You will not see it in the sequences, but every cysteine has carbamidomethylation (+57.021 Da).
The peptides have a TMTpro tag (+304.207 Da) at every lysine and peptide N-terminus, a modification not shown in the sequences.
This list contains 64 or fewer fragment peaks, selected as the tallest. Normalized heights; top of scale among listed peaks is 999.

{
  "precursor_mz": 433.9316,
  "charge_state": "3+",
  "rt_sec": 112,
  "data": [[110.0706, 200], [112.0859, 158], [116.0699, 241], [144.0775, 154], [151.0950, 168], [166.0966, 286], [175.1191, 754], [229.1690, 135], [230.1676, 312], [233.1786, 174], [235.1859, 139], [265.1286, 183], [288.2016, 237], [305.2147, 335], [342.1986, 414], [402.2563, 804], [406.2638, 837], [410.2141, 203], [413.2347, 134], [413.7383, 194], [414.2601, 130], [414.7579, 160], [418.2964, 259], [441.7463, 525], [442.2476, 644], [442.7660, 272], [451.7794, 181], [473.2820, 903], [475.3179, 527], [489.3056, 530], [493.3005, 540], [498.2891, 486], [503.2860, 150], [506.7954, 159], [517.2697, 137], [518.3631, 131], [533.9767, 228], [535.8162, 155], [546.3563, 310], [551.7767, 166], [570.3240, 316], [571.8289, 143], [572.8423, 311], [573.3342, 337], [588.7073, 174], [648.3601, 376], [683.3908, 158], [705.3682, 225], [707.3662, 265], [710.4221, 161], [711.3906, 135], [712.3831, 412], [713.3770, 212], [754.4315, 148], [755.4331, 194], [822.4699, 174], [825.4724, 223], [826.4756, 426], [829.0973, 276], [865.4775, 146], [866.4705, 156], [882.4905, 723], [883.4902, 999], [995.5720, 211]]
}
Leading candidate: LGAQLE[Dehydrated]ARR - good, 85%
Modifications: dehydration on E6
Monoisotopic mass: 1298.7744 Da
Mass error: -1.1 ppm
Taxon: Homo sapiens
Order not shown by the fragments: Q4-E6, A7-R8
Annotated peaks: y1 175.1191, y3 402.2563, y6 754.4315, y7 825.4724, y7²⁺ 413.2347, y8 882.4905, y8²⁺ 441.7463, b1 418.2964, b2 475.3179, b3 546.3563, y8-NH3 865.4775, a3 518.3631, imm. R-NH3 112.0859, cleaved tag 305.2147

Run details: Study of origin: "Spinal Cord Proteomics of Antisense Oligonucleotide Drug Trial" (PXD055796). Sample: Homo sapiens. Sample conditions: run type: fraction series; material: spinal cord tissue; extract: high-pH reversed-phase peptide fraction; fraction: 87. The protein sample was treated with trypsin for digestion. MS/MS on Orbitrap Astral, fragmentation by HCD.